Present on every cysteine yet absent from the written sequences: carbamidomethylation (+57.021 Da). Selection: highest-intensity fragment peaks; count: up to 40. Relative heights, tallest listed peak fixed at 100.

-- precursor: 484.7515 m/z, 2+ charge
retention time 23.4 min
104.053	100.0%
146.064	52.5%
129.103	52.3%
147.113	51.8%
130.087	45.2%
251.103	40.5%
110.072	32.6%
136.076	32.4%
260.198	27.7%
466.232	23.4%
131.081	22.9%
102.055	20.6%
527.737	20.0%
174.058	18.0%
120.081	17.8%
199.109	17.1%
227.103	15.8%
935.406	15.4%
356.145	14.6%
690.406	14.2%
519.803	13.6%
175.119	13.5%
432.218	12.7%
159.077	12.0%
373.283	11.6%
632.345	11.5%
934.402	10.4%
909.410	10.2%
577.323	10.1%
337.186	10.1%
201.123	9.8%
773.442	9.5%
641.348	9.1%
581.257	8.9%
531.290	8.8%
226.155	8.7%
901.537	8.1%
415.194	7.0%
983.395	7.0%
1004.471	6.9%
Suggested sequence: DYIETSLK
Confidence: 98%
Other candidates: none
Precursor error: +2.3 ppm; Intensity explained: 37%; Cleavages seen: 4 of 7; Precursor neutral mass: 967.488 Da; Residues the ladder does not order: D1-Y2, E4-S6
Peak assignments: y1 = 147.113, y2 = 260.198, y5 = 577.323, y6 = 690.406, y1-H2O = 129.103, y1-NH3 = 130.087, y6-NH3++ = 337.186, a2 = 251.103, imm. E = 102.055, imm. Y = 136.076

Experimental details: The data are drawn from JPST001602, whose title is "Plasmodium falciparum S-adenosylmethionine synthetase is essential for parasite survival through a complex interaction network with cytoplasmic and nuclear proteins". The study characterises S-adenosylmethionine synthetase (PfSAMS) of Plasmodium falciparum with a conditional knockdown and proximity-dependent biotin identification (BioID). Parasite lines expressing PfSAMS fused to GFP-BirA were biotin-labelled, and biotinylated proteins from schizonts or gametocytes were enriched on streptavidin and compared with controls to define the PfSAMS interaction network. Sample conditions: organism: Plasmodium falciparum; strain: NF54; extract: streptavidin pull-down of biotinylated proteins; method: nanoLC-MS/MS Orbitrap Exploris 480 DDA positive mode. The enzyme used for digestion was trypsin. Fragmentation method: HCD.